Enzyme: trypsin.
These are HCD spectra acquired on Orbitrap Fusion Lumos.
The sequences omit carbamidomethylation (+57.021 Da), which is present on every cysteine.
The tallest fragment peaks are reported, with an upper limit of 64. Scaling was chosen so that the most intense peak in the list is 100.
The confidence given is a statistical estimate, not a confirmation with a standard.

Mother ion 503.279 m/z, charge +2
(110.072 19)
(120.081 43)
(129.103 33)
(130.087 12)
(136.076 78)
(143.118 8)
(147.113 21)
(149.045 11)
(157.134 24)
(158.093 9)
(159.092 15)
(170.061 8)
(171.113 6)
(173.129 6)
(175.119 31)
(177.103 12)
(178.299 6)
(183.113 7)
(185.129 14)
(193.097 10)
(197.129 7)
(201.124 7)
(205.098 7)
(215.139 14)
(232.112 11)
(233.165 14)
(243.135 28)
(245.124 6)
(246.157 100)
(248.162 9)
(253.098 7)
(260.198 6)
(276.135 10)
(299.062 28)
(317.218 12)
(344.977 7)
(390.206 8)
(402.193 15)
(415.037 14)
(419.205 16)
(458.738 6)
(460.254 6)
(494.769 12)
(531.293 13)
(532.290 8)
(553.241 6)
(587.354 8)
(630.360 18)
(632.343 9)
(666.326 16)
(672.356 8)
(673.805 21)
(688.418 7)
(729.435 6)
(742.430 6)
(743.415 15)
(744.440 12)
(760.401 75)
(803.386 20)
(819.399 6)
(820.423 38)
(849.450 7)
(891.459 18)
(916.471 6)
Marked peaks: 120.081 -> imm F, 158.093 -> y1-NH3, 175.119 -> y1, 246.157 -> y2, 419.205 -> b3, 494.769 -> precursor-NH3 2+, 532.290 -> b4, 587.354 -> y5, 760.401 -> b6, 849.450 -> y7
Peptide: RFDLIDAR
ID confidence: moderate, 80%
Next best: LASTWEGIK selected as M+1 [very low, 10%]
The fragments do not clearly separate these candidates.
Observed mass: 1004.543 Da